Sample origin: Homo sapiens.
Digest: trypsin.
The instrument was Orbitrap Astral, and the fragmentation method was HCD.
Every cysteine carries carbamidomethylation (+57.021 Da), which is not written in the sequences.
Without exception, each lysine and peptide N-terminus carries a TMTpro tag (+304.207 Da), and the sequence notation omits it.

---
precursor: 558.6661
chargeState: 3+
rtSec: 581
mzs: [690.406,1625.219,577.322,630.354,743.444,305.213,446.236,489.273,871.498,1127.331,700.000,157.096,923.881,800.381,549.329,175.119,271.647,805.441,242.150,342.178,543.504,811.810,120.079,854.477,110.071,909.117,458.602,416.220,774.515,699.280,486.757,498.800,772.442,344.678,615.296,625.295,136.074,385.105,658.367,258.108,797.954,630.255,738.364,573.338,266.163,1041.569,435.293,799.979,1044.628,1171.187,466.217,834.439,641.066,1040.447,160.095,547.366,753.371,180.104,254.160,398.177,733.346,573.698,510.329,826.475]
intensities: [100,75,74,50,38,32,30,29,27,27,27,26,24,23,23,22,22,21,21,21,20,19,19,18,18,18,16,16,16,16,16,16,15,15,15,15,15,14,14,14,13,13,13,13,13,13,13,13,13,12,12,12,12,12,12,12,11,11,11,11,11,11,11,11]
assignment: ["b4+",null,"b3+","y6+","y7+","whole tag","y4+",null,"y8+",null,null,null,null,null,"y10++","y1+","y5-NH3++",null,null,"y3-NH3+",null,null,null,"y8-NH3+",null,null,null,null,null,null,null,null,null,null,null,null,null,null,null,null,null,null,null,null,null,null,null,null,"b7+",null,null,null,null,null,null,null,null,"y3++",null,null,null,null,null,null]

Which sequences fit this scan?
NGTILQLAISPSR
Estimated probability: 0.99

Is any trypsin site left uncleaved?
Missed sites: 0.